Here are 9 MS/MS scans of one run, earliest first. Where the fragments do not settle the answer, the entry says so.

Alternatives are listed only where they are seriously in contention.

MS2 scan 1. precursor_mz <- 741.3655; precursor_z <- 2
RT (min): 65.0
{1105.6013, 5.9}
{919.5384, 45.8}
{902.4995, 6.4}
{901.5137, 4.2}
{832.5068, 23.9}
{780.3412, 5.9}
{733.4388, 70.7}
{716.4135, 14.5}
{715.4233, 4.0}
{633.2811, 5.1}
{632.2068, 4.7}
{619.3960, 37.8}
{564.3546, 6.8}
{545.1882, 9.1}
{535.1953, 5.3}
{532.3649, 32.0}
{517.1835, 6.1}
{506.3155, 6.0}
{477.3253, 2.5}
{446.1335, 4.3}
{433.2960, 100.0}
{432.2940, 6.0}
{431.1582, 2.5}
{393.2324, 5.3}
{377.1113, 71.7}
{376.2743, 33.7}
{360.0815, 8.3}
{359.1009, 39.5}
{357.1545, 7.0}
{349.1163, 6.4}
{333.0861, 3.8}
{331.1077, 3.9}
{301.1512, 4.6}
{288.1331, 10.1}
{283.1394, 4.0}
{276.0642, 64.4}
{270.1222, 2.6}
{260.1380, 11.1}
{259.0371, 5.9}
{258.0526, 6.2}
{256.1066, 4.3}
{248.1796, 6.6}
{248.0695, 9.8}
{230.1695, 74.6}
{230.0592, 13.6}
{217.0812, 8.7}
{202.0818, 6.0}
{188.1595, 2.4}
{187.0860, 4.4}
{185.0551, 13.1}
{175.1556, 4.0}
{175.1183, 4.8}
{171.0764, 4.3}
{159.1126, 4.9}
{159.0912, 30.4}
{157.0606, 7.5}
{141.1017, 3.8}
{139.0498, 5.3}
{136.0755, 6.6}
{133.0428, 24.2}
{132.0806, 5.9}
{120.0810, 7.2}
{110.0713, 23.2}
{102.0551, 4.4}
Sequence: C[Carbamidomethyl]DTWSVNSVGK[TMT6plex] (very strong, 99%)
Modifications: carbamidomethylation on C1 and a TMT 6/10/11-plex tag on K11; Theoretical neutral mass: 1480.7183 Da; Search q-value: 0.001
Annotation: 376.2743 [y(1)] | 433.2960 [y(2)] | 532.3649 [y(3)] | 619.3960 [y(4)] | 733.4388 [y(5)] | 832.5068 [y(6)] | 919.5384 [y(7)] | 276.0642 [b(2)] | 377.1113 [b(3)] | 715.4233 [y(5)-H2O] | 716.4135 [y(5)-NH3] | 258.0526 [b(2)-H2O] | 359.1009 [b(3)-H2O] | 632.2068 [b(5)-H2O] | 133.0428 [a(1)] | 248.0695 [a(2)] | 349.1163 [a(3)] | 202.0818 [internal NS] | 217.0812 [internal DT] | 260.1380 [internal TW-CO] | 270.1222 [internal TW-H2O] | 283.1394 [internal SVN-H2O] | 288.1331 [internal TW] | 301.1512 [internal SVN] | 159.0912 [immonium W] | 230.1695 [whole tag]

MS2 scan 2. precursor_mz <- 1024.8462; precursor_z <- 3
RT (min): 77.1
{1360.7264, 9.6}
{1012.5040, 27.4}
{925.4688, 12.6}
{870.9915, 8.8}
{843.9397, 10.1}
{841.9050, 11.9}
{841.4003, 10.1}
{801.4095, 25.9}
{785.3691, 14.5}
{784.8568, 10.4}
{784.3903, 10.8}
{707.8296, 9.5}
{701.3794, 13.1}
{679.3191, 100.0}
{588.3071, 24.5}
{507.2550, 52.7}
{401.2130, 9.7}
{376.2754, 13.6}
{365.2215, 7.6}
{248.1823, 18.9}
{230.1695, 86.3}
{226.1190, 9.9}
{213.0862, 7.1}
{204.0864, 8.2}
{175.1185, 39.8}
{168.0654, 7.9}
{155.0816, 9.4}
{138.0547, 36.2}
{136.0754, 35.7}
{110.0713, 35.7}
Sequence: [TMT6plex]-NWRDPDQTDGPGLTYLSSHIANVER picked at isotope +2 (strong, 90%)
Modifications: a TMT 6/10/11-plex tag on the N-terminus; Theoretical neutral mass: 3069.5107 Da; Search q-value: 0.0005
Annotation: 175.1185 [y(1)] | 588.3071 [y(5)] | 925.4688 [y(8)] | 1012.5040 [y(9)] | 801.4095 [b(4)] | 401.2130 [b(4)^2+] | 507.2550 [b(6)^2+] | 679.3191 [b(9)^2+] | 707.8296 [b(10)^2+] | 784.8568 [b(12)^2+] | 841.4003 [b(13)^2+] | 784.3903 [b(4)-NH3] | 155.0816 [internal GP] | 213.0862 [internal DP] | 110.0713 [immonium H] | 136.0754 [immonium Y] | 230.1695 [whole tag] | 841.9050 [b(13)^2+ M+1]

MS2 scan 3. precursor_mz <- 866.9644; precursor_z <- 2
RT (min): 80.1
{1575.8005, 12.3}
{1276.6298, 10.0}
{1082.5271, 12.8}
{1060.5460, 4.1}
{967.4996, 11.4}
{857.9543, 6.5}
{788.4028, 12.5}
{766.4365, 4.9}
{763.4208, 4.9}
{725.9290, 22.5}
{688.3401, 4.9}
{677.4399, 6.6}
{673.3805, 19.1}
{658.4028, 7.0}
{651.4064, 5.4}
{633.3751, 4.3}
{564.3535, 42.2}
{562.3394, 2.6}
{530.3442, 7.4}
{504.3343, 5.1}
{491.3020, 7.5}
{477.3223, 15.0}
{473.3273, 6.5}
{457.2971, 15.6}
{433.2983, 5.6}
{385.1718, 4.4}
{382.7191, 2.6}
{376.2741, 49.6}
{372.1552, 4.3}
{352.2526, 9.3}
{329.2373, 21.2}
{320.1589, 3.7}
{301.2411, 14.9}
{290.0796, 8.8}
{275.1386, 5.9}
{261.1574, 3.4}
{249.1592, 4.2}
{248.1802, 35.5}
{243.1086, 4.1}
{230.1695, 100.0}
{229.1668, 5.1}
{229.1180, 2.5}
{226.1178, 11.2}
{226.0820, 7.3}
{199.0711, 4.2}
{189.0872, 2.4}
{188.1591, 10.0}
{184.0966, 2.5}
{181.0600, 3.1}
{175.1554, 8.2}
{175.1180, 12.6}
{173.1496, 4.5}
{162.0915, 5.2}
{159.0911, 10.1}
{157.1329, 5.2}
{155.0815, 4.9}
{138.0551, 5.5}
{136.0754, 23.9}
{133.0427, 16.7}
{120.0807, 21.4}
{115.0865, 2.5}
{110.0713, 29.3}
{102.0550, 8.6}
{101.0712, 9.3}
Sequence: [TMT6plex]-VQPYLDDFQK[TMT6plex] with a sodium ion in place of a proton (+21.982 Da) (unlocalised) (strong, 90%)
Annotation: 376.2741 [y(1)] | 504.3343 [y(2)] | 651.4064 [y(3)] | 766.4365 [y(4)] | 1276.6298 [y(8)] | 329.2373 [b(1)] | 457.2971 [b(2)] | 967.4996 [b(6)] | 1082.5271 [b(7)] | 301.2411 [a(1)] | 857.9543 [precursor-H2O^2+] | 101.0712 [immonium Q] | 120.0807 [immonium F] | 136.0754 [immonium Y] | 230.1695 [whole tag]

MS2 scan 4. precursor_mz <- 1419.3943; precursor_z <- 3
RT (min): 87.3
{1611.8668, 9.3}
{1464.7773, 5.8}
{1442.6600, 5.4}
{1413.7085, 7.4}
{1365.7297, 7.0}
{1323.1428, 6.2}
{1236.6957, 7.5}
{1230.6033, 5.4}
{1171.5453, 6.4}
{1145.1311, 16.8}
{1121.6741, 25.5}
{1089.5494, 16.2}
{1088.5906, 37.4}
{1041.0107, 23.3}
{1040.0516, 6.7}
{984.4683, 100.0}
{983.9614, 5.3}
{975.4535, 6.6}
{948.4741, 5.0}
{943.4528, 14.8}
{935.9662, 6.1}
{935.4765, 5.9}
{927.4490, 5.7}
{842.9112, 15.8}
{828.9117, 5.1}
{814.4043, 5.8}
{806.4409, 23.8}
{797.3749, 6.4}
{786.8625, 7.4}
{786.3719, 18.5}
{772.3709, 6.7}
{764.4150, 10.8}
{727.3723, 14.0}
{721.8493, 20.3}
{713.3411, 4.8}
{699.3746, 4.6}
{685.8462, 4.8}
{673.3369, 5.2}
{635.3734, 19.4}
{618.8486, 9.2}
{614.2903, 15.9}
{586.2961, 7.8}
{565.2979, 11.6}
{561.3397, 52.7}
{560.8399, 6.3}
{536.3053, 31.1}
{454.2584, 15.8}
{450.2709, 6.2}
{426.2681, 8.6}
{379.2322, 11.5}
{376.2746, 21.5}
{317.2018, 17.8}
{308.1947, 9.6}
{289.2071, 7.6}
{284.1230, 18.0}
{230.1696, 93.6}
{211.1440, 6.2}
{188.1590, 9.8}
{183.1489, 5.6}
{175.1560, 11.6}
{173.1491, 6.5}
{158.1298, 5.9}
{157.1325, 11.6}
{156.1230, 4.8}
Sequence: [TMT6plex]-SHC[Carbamidomethyl]ISEVERDELPADLPPLAADFVEDK[TMT6plex]EVC[Carbamidomethyl]K[TMT6plex] (moderate, 75%)
Annotation: 376.2746 [y(1)] | 536.3053 [y(2)] | 635.3734 [y(3)] | 764.4150 [y(4)] | 1121.6741 [y(5)] | 561.3397 [y(5)^2+] | 1236.6957 [y(6)] | 618.8486 [y(6)^2+] | 1365.7297 [y(7)] | 1611.8668 [y(9)] | 806.4409 [y(9)^2+] | 1040.0516 [y(14)^2+] | 1088.5906 [y(15)^2+] | 1145.1311 [y(16)^2+] | 317.2018 [b(1)] | 454.2584 [b(2)] | 614.2903 [b(3)] | 727.3723 [b(4)] | 814.4043 [b(5)] | 943.4528 [b(6)] | 1171.5453 [b(8)] | 721.8493 [b(10)^2+] | 786.3719 [b(11)^2+] | 842.9112 [b(12)^2+] | 984.4683 [b(15)^2+] | 1041.0107 [b(16)^2+] | 1089.5494 [b(17)^2+] | 1323.1428 [b(22)^2+] | 713.3411 [b(10)-NH3^2+] | 975.4535 [b(15)-H2O^2+] | 289.2071 [a(1)] | 426.2681 [a(2)] | 699.3746 [a(4)] | 1413.7085 [precursor-NH3^3+] | 183.1489 [internal LP-CO] | 211.1440 [internal LP] | 284.1230 [internal PAD] | 308.1947 [internal LPP] | 379.2322 [internal PPLA] | 450.2709 [internal PPLAA] | 565.2979 [internal PPLAAD] | 230.1696 [whole tag]

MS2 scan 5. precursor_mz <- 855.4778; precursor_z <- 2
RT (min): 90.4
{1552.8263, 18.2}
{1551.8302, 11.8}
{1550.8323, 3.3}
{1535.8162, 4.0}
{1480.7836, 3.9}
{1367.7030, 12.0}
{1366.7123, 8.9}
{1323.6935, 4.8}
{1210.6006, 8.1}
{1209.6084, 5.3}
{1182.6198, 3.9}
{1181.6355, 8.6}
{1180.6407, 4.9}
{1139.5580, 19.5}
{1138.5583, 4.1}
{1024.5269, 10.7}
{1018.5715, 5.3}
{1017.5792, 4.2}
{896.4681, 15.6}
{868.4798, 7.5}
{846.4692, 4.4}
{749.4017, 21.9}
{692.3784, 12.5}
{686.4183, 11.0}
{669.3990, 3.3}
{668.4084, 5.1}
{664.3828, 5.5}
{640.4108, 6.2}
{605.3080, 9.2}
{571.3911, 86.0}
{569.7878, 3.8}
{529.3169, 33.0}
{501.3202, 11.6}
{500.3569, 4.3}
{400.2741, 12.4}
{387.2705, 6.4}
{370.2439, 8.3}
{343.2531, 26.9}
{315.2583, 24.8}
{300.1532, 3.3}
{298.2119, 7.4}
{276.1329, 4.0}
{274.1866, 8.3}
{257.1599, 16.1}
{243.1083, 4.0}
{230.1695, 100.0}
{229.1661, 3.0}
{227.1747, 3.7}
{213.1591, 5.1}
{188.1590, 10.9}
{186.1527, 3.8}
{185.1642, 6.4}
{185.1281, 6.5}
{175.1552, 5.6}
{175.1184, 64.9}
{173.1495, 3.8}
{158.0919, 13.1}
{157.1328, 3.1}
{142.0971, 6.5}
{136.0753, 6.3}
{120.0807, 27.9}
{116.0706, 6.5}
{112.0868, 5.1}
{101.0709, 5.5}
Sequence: [TMT6plex]-LGEYGFQN[Deamidated]ALLVR (weak, 45%); alternatively [TMT6plex]-LGEYGFQN[Deamidated]ALIVR (weak, 45%); alternatively [TMT6plex]-LGEYGFQNALLVR picked at isotope +1 (very weak, 10%)
Annotation, assuming the first: 175.1184 [y(1)] | 274.1866 [y(2)] | 387.2705 [y(3)] | 500.3569 [y(4)] | 571.3911 [y(5)] | 686.4183 [y(6)] | 1018.5715 [y(9)] | 1181.6355 [y(10)] | 1367.7030 [y(12)] | 343.2531 [b(1)] | 400.2741 [b(2)] | 529.3169 [b(3)] | 692.3784 [b(4)] | 749.4017 [b(5)] | 896.4681 [b(6)] | 1024.5269 [b(7)] | 1139.5580 [b(8)] | 1210.6006 [b(9)] | 1535.8162 [b(12)] | 158.0919 [y(1)-NH3] | 257.1599 [y(2)-NH3] | 370.2439 [y(3)-NH3] | 315.2583 [a(1)] | 501.3202 [a(3)] | 664.3828 [a(4)] | 868.4798 [a(6)] | 846.4692 [precursor-H2O^2+] | 157.1328 [internal AL-CO] | 185.1281 [internal AL] | 185.1642 [internal LV-CO] | 213.1591 [internal LV] | 227.1747 [internal LL] | 276.1329 [internal FQ] | 298.2119 [internal ALL] | 300.1532 [internal N[Deamidated]AL] | 101.0709 [immonium Q] | 112.0868 [immonium R-NH3] | 120.0807 [immonium F] | 136.0753 [immonium Y] | 230.1695 [whole tag]

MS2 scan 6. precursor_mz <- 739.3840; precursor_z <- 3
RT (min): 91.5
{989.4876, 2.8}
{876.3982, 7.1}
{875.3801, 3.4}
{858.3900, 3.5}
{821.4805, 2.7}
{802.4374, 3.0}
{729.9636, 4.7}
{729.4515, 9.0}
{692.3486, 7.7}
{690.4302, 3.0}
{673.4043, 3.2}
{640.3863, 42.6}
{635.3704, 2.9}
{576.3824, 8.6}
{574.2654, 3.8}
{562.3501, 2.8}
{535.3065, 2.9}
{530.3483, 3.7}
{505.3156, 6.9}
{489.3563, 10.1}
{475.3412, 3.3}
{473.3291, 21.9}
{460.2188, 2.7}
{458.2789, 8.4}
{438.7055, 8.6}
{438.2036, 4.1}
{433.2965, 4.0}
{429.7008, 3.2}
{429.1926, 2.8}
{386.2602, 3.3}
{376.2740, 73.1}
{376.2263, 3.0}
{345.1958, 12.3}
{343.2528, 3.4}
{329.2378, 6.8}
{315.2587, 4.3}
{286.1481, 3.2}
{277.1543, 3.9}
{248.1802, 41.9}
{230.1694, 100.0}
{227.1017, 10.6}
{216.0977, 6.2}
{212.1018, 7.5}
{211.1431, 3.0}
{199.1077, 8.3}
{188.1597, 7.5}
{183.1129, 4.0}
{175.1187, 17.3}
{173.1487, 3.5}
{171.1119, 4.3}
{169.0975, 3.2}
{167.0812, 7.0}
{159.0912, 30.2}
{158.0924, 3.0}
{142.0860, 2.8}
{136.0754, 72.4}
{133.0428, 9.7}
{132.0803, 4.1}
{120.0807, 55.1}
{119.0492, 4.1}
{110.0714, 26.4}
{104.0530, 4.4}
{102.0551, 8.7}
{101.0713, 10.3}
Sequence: [TMT6plex]-DDAENTLYLQ[Deamidated]MNSLK[TMT6plex] picked at isotope +2 (moderate, 70%); alternatively [TMT6plex]-DDAEN[Deamidated]TLYLQMNSLK[TMT6plex] picked at isotope +2 (very weak, 10%); alternatively [TMT6plex]-DDAENTLYLQMNSLK[TMT6plex] picked at isotope +3 (very weak, 5%)
The 1 Da shift has two readings: isotope or deamidation.
Annotation, assuming the first: 376.2740 [y(1)] | 489.3563 [y(2)] | 576.3824 [y(3)] | 690.4302 [y(4)] | 821.4805 [y(5)] | 345.1958 [b(1)] | 460.2188 [b(2)] | 875.3801 [b(6)] | 673.4043 [y(4)-NH3] | 102.0551 [immonium E] | 104.0530 [immonium M] | 136.0754 [immonium Y] | 230.1694 [whole tag]

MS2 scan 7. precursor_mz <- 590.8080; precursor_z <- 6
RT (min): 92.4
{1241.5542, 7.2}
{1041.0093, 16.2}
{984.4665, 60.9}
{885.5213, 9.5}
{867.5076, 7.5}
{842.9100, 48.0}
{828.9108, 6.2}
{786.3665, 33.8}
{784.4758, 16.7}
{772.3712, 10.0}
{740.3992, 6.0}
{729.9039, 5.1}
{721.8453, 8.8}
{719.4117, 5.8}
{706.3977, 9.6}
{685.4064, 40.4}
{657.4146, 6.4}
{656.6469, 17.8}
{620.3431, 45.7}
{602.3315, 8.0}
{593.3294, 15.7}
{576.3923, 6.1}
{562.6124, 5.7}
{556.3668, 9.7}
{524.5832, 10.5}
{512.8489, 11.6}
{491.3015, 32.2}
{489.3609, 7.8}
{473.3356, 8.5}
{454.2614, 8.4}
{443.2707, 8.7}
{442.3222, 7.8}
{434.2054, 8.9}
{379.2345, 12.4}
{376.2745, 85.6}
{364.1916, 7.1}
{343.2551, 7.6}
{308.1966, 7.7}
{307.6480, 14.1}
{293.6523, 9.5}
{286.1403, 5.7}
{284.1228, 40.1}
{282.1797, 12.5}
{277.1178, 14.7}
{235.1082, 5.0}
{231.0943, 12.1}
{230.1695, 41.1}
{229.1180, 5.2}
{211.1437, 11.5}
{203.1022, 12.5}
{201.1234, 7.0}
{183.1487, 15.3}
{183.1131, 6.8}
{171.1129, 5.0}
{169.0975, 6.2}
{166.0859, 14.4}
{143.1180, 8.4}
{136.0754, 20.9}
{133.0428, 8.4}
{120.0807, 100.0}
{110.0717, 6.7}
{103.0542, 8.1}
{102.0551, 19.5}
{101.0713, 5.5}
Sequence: [TMT6plex]-SHC[Carbamidomethyl]ISEVERDELPADLPPLAVDFVEDK[TMT6plex] picked at isotope +1 (strong, 90%)
Modifications: a TMT 6/10/11-plex tag on the N-terminus, carbamidomethylation on C3 and a TMT 6/10/11-plex tag on K27; Theoretical neutral mass: 3537.8067 Da; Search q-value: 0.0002
Annotation: 376.2745 [y(1)] | 491.3015 [y(2)] | 620.3431 [y(3)] | 719.4117 [y(4)] | 729.9039 [y(11)^2+] | 454.2614 [b(2)] | 307.6480 [b(3)^2+] | 364.1916 [b(4)^2+] | 721.8453 [b(10)^2+] | 786.3665 [b(11)^2+] | 524.5832 [b(11)^3+] | 842.9100 [b(12)^2+] | 984.4665 [b(15)^2+] | 656.6469 [b(15)^3+] | 1041.0093 [b(16)^2+] | 602.3315 [y(3)-H2O] | 143.1180 [internal AV-CO] | 169.0975 [internal PA] | 171.1129 [internal AV] | 183.1131 [internal IS-H2O] | 183.1487 [internal LP-CO] | 201.1234 [internal IS] | 211.1437 [internal LP] | 229.1180 [internal EV] | 282.1797 [internal LPA] | 284.1228 [internal PAD] | 286.1403 [internal AVD] | 308.1966 [internal LPP] | 379.2345 [internal PPLA] | 593.3294 [internal PPLAVD] | 102.0551 [immonium E] | 110.0717 [immonium H] | 120.0807 [immonium F] | 133.0428 [immonium C(cam)] | 230.1695 [whole tag]

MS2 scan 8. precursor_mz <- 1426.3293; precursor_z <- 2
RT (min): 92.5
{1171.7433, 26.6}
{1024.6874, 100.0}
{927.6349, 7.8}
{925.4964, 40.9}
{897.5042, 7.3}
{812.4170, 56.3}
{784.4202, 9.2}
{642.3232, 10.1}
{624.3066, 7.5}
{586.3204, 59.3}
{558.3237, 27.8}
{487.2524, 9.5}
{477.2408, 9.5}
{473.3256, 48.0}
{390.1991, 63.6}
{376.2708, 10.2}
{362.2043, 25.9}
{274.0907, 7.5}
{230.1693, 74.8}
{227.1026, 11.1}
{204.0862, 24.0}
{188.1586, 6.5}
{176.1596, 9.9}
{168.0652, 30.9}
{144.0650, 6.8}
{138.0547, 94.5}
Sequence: [TMT6plex]-C[Carbamidomethyl]PVPEIPGGPSVFIFPPK[TMT6plex]PK[TMT6plex] picked at isotope +1 (very strong, 99%)
Modifications: a TMT 6/10/11-plex tag on the N-terminus, carbamidomethylation on C1, a TMT 6/10/11-plex tag on K18 and a TMT 6/10/11-plex tag on K20; Theoretical neutral mass: 2849.6486 Da; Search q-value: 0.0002
Annotation: 376.2708 [y(1)] | 473.3256 [y(2)] | 927.6349 [y(4)] | 1024.6874 [y(5)] | 1171.7433 [y(6)] | 390.1991 [b(1)] | 487.2524 [b(2)] | 586.3204 [b(3)] | 812.4170 [b(5)] | 925.4964 [b(6)] | 362.2043 [a(1)] | 558.3237 [a(3)] | 784.4202 [a(5)] | 897.5042 [a(6)] | 227.1026 [internal PE] | 230.1693 [whole tag]

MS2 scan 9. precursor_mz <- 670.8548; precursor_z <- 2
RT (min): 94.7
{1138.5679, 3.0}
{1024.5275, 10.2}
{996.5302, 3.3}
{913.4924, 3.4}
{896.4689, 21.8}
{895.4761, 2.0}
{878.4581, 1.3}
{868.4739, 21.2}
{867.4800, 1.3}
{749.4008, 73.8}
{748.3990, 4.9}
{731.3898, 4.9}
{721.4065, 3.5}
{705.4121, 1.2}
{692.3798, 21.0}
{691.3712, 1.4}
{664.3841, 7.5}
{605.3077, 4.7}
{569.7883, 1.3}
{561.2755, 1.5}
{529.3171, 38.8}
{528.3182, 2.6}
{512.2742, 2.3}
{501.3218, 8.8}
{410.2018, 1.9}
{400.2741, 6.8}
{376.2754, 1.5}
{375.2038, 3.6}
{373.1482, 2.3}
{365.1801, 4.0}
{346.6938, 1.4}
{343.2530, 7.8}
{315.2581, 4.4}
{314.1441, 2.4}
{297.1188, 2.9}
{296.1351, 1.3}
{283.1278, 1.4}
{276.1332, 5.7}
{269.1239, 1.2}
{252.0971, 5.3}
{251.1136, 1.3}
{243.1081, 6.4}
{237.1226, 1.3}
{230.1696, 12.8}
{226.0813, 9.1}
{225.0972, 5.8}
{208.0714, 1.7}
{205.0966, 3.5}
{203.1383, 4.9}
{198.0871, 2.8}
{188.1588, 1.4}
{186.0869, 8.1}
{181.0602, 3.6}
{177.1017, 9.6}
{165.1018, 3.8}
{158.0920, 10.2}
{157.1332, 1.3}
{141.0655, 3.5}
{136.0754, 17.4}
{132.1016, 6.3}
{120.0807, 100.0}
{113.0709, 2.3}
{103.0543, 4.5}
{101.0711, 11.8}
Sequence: [TMT6plex]-LGEYGFQNAL (very strong, 99%)
Modifications: a TMT 6/10/11-plex tag on the N-terminus; Theoretical neutral mass: 1339.6975 Da; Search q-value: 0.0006
Annotation: 132.1016 [y(1)] | 203.1383 [y(2)] | 343.2530 [b(1)] | 400.2741 [b(2)] | 529.3171 [b(3)] | 692.3798 [b(4)] | 749.4008 [b(5)] | 896.4689 [b(6)] | 1024.5275 [b(7)] | 1138.5679 [b(8)] | 731.3898 [b(5)-H2O] | 878.4581 [b(6)-H2O] | 315.2581 [a(1)] | 501.3218 [a(3)] | 664.3841 [a(4)] | 721.4065 [a(5)] | 868.4739 [a(6)] | 996.5302 [a(7)] | 158.0920 [internal NA-CO] | 177.1017 [internal GF-CO] | 186.0869 [internal NA] | 205.0966 [internal GF] | 243.1081 [internal QN] | 276.1332 [internal FQ] | 314.1441 [internal QNA] | 101.0711 [immonium Q] | 120.0807 [immonium F] | 136.0754 [immonium Y] | 230.1696 [whole tag]

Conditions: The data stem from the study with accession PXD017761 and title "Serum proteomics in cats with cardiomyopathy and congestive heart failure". The sample derives from Felis catus. The sample: material: serum. The sample was digested using trypsin. Data were collected on Q Exactive.